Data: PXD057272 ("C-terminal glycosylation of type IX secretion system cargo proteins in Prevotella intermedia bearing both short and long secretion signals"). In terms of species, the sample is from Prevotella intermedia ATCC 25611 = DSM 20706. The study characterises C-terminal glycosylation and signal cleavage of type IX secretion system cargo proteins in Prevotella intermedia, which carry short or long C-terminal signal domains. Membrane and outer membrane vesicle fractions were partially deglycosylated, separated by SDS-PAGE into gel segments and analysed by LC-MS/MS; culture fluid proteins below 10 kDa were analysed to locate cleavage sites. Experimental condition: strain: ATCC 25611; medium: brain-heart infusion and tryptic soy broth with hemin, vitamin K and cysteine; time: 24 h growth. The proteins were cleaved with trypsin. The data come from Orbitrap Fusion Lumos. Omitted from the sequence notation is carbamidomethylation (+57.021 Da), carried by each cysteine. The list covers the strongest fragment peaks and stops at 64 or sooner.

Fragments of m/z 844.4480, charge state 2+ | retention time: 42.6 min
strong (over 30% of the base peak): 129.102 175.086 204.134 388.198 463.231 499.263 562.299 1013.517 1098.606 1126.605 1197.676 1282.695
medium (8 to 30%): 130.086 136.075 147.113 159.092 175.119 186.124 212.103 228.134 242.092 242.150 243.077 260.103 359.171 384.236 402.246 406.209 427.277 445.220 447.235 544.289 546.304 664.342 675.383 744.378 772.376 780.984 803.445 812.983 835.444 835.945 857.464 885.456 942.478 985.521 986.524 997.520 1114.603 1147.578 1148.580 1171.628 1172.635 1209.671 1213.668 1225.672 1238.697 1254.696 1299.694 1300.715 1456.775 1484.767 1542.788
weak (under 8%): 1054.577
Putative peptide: INRDW[Dioxidation]AIGAIVGWGK (60%) or INRDWAIGAIVGW[Dioxidation]GK (10%)
Localization is not certain.
Observed mass: 1686.881 Da
Peaks accounted for (best match): 129.102: y1-H2O | 130.086: y1-NH3 | 147.113: y1 | 159.092: immonium W | 186.124: y2-H2O | 204.134: y2 | 228.134: b2 | 242.150: internal AIG | 384.236: b3 | 447.235: y4 | 499.263: b4 | 546.304: y5 | 835.444: precursor-H2O^2 | 835.945: precursor-H2O^2 iso1 | 1456.775: a13 | 1484.767: b13